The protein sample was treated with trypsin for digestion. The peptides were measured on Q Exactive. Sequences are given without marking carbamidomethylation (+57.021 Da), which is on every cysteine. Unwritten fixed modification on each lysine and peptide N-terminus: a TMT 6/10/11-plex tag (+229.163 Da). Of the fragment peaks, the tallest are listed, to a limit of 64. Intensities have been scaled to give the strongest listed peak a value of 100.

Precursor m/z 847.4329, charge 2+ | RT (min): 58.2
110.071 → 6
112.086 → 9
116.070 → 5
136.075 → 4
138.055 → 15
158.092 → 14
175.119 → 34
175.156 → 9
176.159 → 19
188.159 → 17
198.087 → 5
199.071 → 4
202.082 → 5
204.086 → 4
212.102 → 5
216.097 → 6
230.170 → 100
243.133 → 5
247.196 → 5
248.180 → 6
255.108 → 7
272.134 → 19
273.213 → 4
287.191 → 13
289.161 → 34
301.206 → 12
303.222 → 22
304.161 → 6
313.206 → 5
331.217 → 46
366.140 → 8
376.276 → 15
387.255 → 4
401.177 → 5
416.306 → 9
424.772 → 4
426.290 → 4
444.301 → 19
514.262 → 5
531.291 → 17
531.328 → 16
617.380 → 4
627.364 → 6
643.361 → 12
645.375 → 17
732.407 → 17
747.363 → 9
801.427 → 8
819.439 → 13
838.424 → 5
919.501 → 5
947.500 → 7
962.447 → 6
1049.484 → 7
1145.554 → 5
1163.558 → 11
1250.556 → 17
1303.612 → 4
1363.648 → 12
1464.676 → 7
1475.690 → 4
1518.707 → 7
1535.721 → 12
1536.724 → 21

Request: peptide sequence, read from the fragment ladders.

Precursor neutral mass is 1692.851 Da (m/z 847.4329, charge state 2+).

For the y series, read from the C-terminus and start from water plus a proton (19.018):
y1 175.119: +156.101 = R
y2 289.161: +114.042 = N
y4 531.291: +242.130 = perhaps E + L/I (order unknown)
y6 747.363: +216.072 = perhaps D + T, or E + S (order unknown)
y8 962.447: +215.084 = perhaps N + T, or Q + S (order unknown)
y9 1049.484: +87.037 = S
y11 1250.556: +201.072 = perhaps N + S (order unknown)
y12 1363.648: +113.092 = L/I
Gap from the last y ion to MH+: 330.21 = T with the terminal +229.16

b series (read from the N-terminus; start 1.007, a proton):
b1 331.217: +330.210 = T with the terminal +229.16
b2 444.301: +113.084 = L/I
b3 531.328: +87.027 = S
b4 645.375: +114.047 = N
b5 732.407: +87.032 = S
b6 819.439: +87.032 = S
b7 947.500: +128.061 = Q

That gives TLSNSSQ<gap 216.072><gap 242.130>NR; these steps do not settle the rest. Any L could be I.

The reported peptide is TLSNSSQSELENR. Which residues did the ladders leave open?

Gap 216.072 -> SE (216.075)
Gap 242.130 -> LE (242.127)
Total: 1692.848 Da calculated, 1692.851 Da from the precursor.

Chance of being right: 99%
Matched peaks: immonium R-NH3 = 112.086, y1-NH3 = 158.092, y1 = 175.119, int(SQ-H2O) = 198.087, int(SN) = 202.082, int(SQ) = 216.097, intact tag = 230.170, int(EL) = 243.133, y2-NH3 = 272.134, y2 = 289.161, a1 = 303.222, b1 = 331.217, y3-NH3 = 401.177, a2 = 416.306, b2-H2O = 426.290, b2 = 444.301, y4-NH3 = 514.262, y4 = 531.291, b3 = 531.328, a4 = 617.380, b4-H2O = 627.364, b4 = 645.375, b5 = 732.407, y6 = 747.363, b6-H2O = 801.427, b6 = 819.439, precursor-H2O²⁺ = 838.424, a7 = 919.501, b7 = 947.500, y8 = 962.447, y9 = 1049.484, b9-H2O = 1145.554, y11 = 1250.556, y12 = 1363.648